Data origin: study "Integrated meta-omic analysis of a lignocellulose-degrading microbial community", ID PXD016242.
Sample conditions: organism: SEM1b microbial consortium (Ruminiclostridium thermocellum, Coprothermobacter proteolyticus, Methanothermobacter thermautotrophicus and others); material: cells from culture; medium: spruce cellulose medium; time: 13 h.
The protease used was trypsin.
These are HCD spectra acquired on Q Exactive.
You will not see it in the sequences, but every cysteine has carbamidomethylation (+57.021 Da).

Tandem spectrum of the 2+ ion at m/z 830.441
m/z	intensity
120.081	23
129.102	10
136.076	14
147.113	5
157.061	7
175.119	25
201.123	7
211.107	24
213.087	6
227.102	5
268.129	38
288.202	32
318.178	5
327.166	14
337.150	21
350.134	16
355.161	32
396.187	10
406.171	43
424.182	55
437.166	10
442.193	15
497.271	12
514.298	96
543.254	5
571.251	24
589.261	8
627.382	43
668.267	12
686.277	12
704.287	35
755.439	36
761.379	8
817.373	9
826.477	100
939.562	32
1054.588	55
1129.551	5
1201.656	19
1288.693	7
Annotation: y1 +R at 175.12 | y2 +L at 288.20 | y4 +PE at 514.30 | y5 +L at 627.38 | y6 +Q at 755.44 | y7 +A at 826.48 | y8 +I at 939.56 | y9 +D at 1054.59 | y10 +F at 1201.66 | y11 +S at 1288.69 | y4-NH3 at 497.27 | b2-NH3 at 211.11 | b3-NH3 at 268.13 | b4-NH3 at 355.16 | b5-NH3 at 442.19 | b6-NH3 at 589.26 | b7-NH3 at 704.29 | b8-NH3 at 817.37 | b11-NH3 at 1129.55 | PE internal at 227.10 | SFD internal at 350.13 | SSFD internal at 437.17 | F immonium at 120.08
Proposed peptide: LNGSSFDIAQLPELR (prob. 98%)
PTMs: none | Chemical formula: C73H118N20O24 | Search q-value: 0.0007 | Protein match: Phosphoglucosamine mutase (glmM, B5Y9E8) | Position in protein: 382-396 | Protein's organism: Coprothermobacter proteolyticus | Neutral mass: 1658.867 Da